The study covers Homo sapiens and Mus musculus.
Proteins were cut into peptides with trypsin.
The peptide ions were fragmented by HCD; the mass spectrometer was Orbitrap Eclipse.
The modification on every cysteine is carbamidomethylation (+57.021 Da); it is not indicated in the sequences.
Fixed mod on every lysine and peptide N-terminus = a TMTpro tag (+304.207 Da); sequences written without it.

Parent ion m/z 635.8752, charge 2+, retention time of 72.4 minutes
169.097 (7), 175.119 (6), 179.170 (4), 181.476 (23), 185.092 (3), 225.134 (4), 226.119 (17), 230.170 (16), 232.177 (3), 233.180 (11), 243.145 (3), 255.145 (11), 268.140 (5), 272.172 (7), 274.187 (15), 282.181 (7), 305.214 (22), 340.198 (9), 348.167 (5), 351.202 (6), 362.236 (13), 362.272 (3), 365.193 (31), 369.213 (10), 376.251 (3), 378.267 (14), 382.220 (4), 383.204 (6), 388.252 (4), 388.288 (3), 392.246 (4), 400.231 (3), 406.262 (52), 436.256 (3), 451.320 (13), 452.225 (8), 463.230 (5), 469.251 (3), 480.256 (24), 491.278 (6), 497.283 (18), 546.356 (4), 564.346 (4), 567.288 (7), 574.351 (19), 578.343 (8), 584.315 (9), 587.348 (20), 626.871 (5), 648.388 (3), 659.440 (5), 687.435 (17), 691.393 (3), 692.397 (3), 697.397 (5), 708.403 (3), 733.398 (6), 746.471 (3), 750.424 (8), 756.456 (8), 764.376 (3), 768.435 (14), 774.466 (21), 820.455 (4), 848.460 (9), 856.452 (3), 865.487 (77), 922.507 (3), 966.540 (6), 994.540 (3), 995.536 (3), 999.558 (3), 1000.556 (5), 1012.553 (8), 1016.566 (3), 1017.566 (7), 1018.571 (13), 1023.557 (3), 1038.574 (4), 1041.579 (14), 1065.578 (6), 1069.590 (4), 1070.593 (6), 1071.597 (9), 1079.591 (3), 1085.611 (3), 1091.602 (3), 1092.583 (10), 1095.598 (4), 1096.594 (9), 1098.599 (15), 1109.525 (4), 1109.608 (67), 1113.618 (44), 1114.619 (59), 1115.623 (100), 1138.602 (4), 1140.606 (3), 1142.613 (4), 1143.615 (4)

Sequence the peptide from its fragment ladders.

The precursor ion at m/z 635.8752 carries charge 2+, so its neutral mass is 1269.736 Da.

y ions in order from the C-terminus, measured from water plus a proton (19.018):
y2 272.172: +253.154 = maybe P + R; order not shown
y3 400.231: +128.059 = Q
y4 497.283: +97.052 = P
y5 584.315: +87.032 = S
y6 697.397: +113.082 = L/I
y7 768.435: +71.038 = A
y8 865.487: +97.052 = P
Delta (MH+ - last y): 405.26 = T with the terminal +304.21

b ladder, starting at 1.007 for a proton, read from the N-terminus:
b1 406.262: +405.255 = T with the terminal +304.21
b3 574.351: +168.089 = maybe A + P; order not shown
b4 687.435: +113.084 = L/I
b5 774.466: +87.031 = S

These steps get as far as TPALSPQ[253.154 Da], leaving the gaps open. Leu and Ile weigh the same, so both are written L.

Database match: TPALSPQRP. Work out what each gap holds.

253.154: RP, 253.154 by calculation
Total: 1269.737 Da calculated, 1269.736 Da from the precursor.

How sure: 0.99
Annotation:
mz,ion
272.172,y2
400.231,y3
497.283,y4
584.315,y5
697.397,y6
768.435,y7
865.487,y8
406.262,b1
574.351,b3
687.435,b4
774.466,b5
578.343,b8(2+)
255.145,y2-NH3
382.220,y3-H2O
383.204,y3-NH3
480.256,y4-NH3
567.288,y5-NH3
340.198,y6-H2O(2+)
750.424,y7-H2O
848.460,y8-NH3
756.456,b5-H2O
378.267,a1
546.356,a3
659.440,a4
746.471,a5
626.871,parent-H2O(2+)
282.181,int PAL
369.213,int PALS
469.251,int SPQR
305.214,intact tag